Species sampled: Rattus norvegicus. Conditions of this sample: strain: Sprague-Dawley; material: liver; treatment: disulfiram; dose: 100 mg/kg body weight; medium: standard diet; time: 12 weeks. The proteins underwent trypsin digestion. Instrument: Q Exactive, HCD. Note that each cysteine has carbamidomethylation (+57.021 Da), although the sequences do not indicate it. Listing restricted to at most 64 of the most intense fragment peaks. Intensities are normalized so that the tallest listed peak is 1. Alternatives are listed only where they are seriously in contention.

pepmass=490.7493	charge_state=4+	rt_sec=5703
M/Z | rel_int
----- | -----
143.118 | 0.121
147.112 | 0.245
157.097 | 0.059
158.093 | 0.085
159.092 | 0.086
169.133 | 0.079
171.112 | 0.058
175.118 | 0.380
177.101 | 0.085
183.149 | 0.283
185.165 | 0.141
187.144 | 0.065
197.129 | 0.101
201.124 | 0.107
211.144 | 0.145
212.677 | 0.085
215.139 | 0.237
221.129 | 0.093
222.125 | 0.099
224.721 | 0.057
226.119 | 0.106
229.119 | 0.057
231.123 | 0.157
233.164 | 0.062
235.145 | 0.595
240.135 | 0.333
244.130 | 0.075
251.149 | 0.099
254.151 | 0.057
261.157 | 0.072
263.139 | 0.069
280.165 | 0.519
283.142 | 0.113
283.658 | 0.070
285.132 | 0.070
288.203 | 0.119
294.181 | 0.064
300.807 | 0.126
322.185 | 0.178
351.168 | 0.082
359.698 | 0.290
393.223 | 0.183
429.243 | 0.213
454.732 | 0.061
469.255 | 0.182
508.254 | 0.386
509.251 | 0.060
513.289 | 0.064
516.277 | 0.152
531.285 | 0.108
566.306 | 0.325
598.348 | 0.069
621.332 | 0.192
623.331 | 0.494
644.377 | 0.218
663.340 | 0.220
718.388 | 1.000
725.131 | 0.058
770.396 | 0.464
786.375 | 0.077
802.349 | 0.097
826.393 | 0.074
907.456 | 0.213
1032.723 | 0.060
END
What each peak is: 175.118 -> y1; 322.185 -> y2; 469.255 -> y3; 566.306 -> y4; 283.658 -> y4^2; 623.331 -> y5; 770.396 -> y6; 907.456 -> y7; 663.340 -> b5; 158.093 -> y1-NH3; 786.375 -> y12-H2O^2; 215.139 -> a2
Peptide call: LEKEYFDKHFGPFFR
Confidence: 99%
Chemical formula: C96H130N22O23
Calculated mass: 1958.9679 Da
Precursor mass error: +0.1 ppm
Order not shown by the fragments: L1-Y5, F6-K8